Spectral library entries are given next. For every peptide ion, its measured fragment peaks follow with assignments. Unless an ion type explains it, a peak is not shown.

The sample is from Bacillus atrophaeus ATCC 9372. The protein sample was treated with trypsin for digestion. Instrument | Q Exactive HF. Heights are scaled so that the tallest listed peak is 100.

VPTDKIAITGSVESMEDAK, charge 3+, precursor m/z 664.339
147.112 | 13 "y1"
157.133 | 10 "int. IA-CO"
159.112 | 6 "int. SV-CO"
169.133 | 17 "a2"
185.127 | 6 "int. IA"
187.106 | 8 "int. SV"
197.128 | 8 "b2"
218.149 | 32 "y2"
219.079 | 6 "int. SM"
229.118 | 5 "int. VE"
244.127 | 6 "int. DK"
316.151 | 6 "y3-NH3"
333.175 | 16 "y3"
442.231 | 12 "int. PTDK"
462.218 | 16 "y4"
533.297 | 9 "b11-H2O^2+"
542.297 | 6 "b11^2+"
555.310 | 9 "int. PTDKI"
593.259 | 17 "y5"
626.347 | 10 "int. PTDKIA"
654.377 | 11 "b6"
658.320 | 8 "precursor-H2O^3+"
680.289 | 70 "y6"
725.415 | 21 "b7"
791.319 | 22 "y7-H2O"
809.330 | 100 "y7"
838.491 | 17 "b8"
908.395 | 21 "y8"
946.460 | 10 "y18^2+"
995.423 | 23 "y9"
1034.440 | 6 "y10-H2O"
1052.451 | 42 "y10"
1065.571 | 7 "b11-H2O"
1083.596 | 10 "b11"
1135.482 | 6 "y11-H2O"
1153.504 | 35 "y11"
1266.598 | 5 "y12"
1337.608 | 17 "y13"
Posterior probability: 0.99

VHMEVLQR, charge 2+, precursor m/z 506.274
72.081 | 13 "imm V"
84.045 | 15 "imm E-H2O"
86.097 | 52 "imm L/I"
104.053 | 8 "imm M"
110.071 | 33 "imm H"
175.119 | 18 "y1"
209.139 | 17 "a2"
237.135 | 70 "b2"
269.106 | 9 "int. HM"
368.177 | 9 "b3"
456.739 | 72 "y7^2+"
515.332 | 17 "y4"
644.369 | 32 "y5"
775.413 | 100 "y6"
Posterior probability: 0.99

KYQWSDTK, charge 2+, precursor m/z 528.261
84.081 | 100 "imm K-NH3"
129.102 | 99 "y1-H2O"
130.086 | 21 "y1-NH3"
147.112 | 22 "y1"
248.160 | 67 "y2"
636.294 | 27 "y5"
764.345 | 17 "y6"
808.357 | 26 "b6"
927.410 | 19 "y7"
Posterior probability: 0.99

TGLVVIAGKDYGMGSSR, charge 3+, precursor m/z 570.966
131.081 | 12 "a2"
136.075 | 32 "imm Y"
157.133 | 16 "int. IA-CO"
158.091 | 12 "y1-NH3"
159.076 | 43 "b2"
171.149 | 29 "int. VV-CO"
175.119 | 31 "y1"
185.129 | 9 "int. IA"
185.165 | 54 "int. LV-CO"
186.123 | 27 "int. GK"
199.143 | 28 "int. VV"
213.159 | 34 "int. LV"
257.160 | 11 "int. AGK"
270.179 | 9 "int. GLV"
272.160 | 100 "b3"
284.197 | 9 "int. VIA"
312.226 | 13 "int. LVV"
343.234 | 27 "a4"
371.228 | 32 "b4"
372.186 | 18 "int. AGKD"
406.204 | 35 "y4"
500.728 | 23 "y9^2+"
529.238 | 50 "y10^2+"
564.758 | 92 "y11^2+"
594.265 | 47 "y6"
621.299 | 78 "y12^2+"
670.834 | 71 "y13^2+"
720.368 | 36 "y14^2+"
757.328 | 63 "y7"
872.355 | 92 "y8"
1057.471 | 56 "y10"
1128.515 | 58 "y11"
1241.592 | 13 "y12"
Posterior probability: 0.99